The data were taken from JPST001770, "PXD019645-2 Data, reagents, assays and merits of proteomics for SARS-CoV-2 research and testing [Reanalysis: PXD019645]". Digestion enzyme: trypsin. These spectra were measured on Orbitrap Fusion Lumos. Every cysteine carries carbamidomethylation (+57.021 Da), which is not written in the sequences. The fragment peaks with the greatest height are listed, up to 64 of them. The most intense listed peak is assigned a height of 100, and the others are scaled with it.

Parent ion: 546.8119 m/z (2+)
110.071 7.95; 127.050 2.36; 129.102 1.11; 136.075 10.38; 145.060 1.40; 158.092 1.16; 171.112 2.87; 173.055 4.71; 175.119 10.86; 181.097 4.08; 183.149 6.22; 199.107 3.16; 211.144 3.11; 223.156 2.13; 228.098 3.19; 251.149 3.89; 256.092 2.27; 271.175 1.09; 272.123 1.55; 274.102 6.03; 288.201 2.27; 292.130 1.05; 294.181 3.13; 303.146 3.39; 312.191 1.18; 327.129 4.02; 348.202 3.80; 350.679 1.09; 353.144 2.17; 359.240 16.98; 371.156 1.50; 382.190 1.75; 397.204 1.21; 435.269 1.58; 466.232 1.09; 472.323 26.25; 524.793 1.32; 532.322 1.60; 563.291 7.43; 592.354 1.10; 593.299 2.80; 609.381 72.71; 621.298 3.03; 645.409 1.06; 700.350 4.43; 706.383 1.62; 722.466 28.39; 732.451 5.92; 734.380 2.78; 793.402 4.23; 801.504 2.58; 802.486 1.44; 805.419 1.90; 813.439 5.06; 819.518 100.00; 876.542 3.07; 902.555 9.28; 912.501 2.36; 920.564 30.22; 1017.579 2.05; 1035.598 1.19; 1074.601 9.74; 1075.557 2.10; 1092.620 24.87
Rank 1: GDTPLHIAIR
How sure: high
Modified residues: none | Theoretical neutral mass: 1091.6087 Da | Precursor mass error: +0.5 ppm | Matched intensity: 84% | Cleavages seen: 9 of 9 | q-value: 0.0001 | Measured neutral mass: 1091.609 Da
Ions assigned: [(175.119, "y1"), (288.201, "y2"), (359.240, "y3"), (472.323, "y4"), (609.381, "y5"), (722.466, "y6"), (819.518, "y7"), (920.564, "y8"), (1035.598, "y9"), (173.055, "b2"), (274.102, "b3"), (371.156, "b4"), (621.298, "b6"), (734.380, "b7"), (805.419, "b8"), (158.092, "y1-NH3"), (271.175, "y2-NH3"), (592.354, "y5-NH3"), (802.486, "y7-NH3"), (902.555, "y8-H2O"), (1017.579, "y9-H2O"), (256.092, "b3-H2O"), (353.144, "b4-H2O"), (466.232, "b5-H2O"), (145.060, "a2"), (593.299, "a6"), (706.383, "a7"), (1092.620, "precursor"), (171.112, "internal-TP-CO"), (181.097, "internal-TP-H2O"), (183.149, "internal-PL-CO"), (199.107, "internal-TP"), (211.144, "internal-PL"), (223.156, "internal-LH-CO"), (251.149, "internal-LH"), (294.181, "internal-TPL-H2O"), (312.191, "internal-TPL"), (348.202, "internal-PLH"), (435.269, "internal-LHIA"), (532.322, "internal-PLHIA"), (645.409, "internal-PLHIAI"), (110.071, "immonium H")]